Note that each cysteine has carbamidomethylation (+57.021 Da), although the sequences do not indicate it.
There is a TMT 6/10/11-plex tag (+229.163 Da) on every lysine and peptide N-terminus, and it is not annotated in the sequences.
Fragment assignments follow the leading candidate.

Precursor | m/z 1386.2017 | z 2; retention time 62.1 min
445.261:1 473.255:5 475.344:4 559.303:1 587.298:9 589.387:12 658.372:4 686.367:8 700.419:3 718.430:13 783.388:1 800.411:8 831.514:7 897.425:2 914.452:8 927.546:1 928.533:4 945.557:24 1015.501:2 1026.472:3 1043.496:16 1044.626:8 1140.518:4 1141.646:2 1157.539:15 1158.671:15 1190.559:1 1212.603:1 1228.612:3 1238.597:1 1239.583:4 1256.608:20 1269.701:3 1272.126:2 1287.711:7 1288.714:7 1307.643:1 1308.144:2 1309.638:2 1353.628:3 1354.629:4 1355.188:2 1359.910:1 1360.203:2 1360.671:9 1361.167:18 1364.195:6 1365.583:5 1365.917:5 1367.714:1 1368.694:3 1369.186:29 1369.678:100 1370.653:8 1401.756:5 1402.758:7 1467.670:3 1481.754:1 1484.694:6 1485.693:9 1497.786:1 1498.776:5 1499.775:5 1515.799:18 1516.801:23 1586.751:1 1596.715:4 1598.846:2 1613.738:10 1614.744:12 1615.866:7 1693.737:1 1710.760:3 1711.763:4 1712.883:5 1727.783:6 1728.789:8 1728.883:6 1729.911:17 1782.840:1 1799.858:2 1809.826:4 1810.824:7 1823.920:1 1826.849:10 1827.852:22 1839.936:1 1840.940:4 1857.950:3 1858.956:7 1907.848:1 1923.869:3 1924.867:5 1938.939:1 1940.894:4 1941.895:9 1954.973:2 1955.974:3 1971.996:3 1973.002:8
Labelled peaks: y2 +VK at 475.344; y3 +N at 589.387; y4 +E at 718.430; y5 +I at 831.514; y6 +N at 945.557; y7 +V at 1044.626; y8 +N at 1158.671; y9 +E at 1287.711; y10 +N at 1401.756; y11 +N at 1515.799; y14 +ENV at 1857.950; y15 +N at 1971.996; b2 +NE at 473.255; b3 +N at 587.298; b4 +V at 686.367; b5 +N at 800.411; b6 +N at 914.452; b7 +E at 1043.496; b8 +N at 1157.539; b9 +V at 1256.608; b10 +N at 1370.653; b11 +N at 1484.694; b12 +E at 1613.738; b13 +N at 1727.783; b14 +V at 1826.849; b15 +N at 1940.894; y4-H2O at 700.419; y6-H2O at 927.546; y6-NH3 at 928.533; y8-NH3 at 1141.646; y9-H2O at 1269.701; y11-H2O at 1497.786; y11-NH3 at 1498.776; y14-H2O at 1839.936; y14-NH3 at 1840.940; y15-NH3 at 1954.973; b5-NH3 at 783.388; b6-NH3 at 897.425; b7-NH3 at 1026.472; b8-NH3 at 1140.518; b9-H2O at 1238.597; b9-NH3 at 1239.583; b10-NH3 at 1353.628; b11-NH3 at 1467.670; b12-NH3 at 1596.715; b13-NH3 at 1710.760; b14-NH3 at 1809.826; b15-NH3 at 1923.869; a2 at 445.261; a3 at 559.303; a4 at 658.372; a7 at 1015.501; a9 at 1228.612; y9 isotope at 1288.714; b10-NH3 isotope at 1354.629; y10 isotope at 1402.758; b11 isotope at 1485.693; y11-NH3 isotope at 1499.775; y11 isotope at 1516.801; b12 isotope at 1614.744; b13-NH3 isotope at 1711.763; b13 isotope at 1728.789; b14-NH3 isotope at 1810.824; b14 isotope at 1827.852; b15-NH3 isotope at 1924.867; y15-NH3 isotope at 1955.974
Proposed peptide: NENVNNENVNNENVNIENVK
Match probability: 0.99
Modifications: only the fixed ones
Molecular formula: C108[13C]8H189N33[15N]2O43
Precursor error: +0.0 ppm
Matched intensity: 63%
Backbone bonds with an ion: 17 of 19
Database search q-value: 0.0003
Protein: Ubiquitin-like domain-containing protein (PF3D7_0819600, Q8IB31)
Measured neutral mass: 2770.389 Da
Residues whose order the peaks leave open: N1-E2, V19-K20

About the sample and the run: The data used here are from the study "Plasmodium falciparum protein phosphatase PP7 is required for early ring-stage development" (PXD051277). The analysed material came from Plasmodium falciparum 3D7. Sample details: strain: 3D7 DiCre PP7-HA:loxP; material: schizonts (saponin-lysed parasite pellet); medium: RPMI 1640 with Albumax II in human erythrocytes; extract: SMOAC phosphopeptide enrichment, basic reversed-phase fractionation; tmt channels: vehicle (DMSO) vs rapamycin-induced PP7 disruption, 5 each; fraction: fraction 4. Digestion of the proteins employed trypsin. The mass spectrometer used was Orbitrap Eclipse, with CID as the fragmentation method.